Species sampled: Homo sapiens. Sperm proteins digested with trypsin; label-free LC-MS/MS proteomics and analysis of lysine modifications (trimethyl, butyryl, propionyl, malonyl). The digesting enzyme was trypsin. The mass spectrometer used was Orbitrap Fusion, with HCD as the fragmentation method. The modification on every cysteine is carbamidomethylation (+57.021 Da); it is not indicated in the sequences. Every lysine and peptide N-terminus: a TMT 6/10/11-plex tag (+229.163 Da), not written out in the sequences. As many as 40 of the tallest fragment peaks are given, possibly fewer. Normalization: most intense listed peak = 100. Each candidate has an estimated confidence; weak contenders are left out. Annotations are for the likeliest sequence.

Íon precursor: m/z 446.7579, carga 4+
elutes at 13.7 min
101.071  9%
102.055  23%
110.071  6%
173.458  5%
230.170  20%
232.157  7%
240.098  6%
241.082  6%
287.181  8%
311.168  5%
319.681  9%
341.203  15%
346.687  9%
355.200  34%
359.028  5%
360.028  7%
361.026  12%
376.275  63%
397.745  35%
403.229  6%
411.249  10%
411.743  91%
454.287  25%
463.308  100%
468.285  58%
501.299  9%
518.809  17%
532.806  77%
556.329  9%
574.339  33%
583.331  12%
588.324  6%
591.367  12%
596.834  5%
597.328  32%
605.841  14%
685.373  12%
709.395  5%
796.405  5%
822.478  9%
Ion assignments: 376.275 y1+; 463.308 y2+; 232.157 y2++; 591.367 y3+; 501.299 b2+; 319.681 b3++; 709.395 b4+; 355.200 b4++; 822.478 b5+; 411.743 b5++; 468.285 b6++; 532.806 b7++; 597.328 b8++; 574.339 y3-NH3+; 287.181 y3-H2O++; 311.168 b3-NH3++; 346.687 b4-NH3++; 403.229 b5-NH3++; 588.324 b8-H2O++; 101.071 immonium Q; 102.055 immonium E; 110.071 immonium H; 230.170 cleaved tag
Proposed peptides:
- RDHALLEEQSK (almost certain)
Calculated mass: 1782.9994 Da
Matched intensity: 76%
Bonds covered: 9 of 10
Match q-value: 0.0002
From protein: Alpha-actinin-4 (ACTN4, O43707)
Residues: 633-643
Precursor neutral mass: 1783.002 Da